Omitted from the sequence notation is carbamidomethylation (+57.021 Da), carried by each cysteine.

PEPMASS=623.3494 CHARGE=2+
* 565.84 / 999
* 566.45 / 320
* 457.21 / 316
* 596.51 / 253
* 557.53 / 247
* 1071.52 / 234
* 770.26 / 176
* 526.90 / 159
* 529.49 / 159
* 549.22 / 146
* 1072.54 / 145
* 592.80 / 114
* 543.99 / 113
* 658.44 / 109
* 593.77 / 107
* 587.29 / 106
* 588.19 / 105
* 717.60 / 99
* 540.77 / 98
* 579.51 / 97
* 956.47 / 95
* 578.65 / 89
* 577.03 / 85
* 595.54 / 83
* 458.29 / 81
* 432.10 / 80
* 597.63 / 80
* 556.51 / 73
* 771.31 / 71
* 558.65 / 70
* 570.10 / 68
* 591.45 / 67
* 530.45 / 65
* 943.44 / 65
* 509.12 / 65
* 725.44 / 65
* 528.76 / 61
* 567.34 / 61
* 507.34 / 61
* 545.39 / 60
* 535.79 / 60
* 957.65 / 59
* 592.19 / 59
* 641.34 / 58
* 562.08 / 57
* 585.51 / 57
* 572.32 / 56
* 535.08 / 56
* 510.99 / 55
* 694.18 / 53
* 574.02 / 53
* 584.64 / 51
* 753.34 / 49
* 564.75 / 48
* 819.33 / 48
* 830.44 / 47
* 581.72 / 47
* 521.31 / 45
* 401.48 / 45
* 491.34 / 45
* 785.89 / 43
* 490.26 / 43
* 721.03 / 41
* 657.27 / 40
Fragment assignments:
529.49,y4
658.44,y5
565.84,y9^2
432.10,b4
830.44,b7
943.44,b8
1071.52,b9
641.34,y5-17
530.45,y4 13C
1072.54,b9 13C
ID: DTNTREILKR - almost certain
Molecular formula: C51H92N18O18 | Bond coverage: 7 of 9 | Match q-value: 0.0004 | Source protein: L-2-aminoadipate reductase (lys1, P40976) | Measured neutral mass: 1244.684 Da

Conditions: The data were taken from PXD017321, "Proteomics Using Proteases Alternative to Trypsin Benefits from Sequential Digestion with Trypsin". The material is from Schizosaccharomyces pombe OY26. Sample conditions: strain: oy26; material: whole cell lysate; extract: in-gel digest with AspN. Digestion: Asp-N. The spectra come from LTQ Orbitrap Elite, and fragmentation was by CID. Low-resolution MS/MS; allow 0.5 m/z on fragment masses.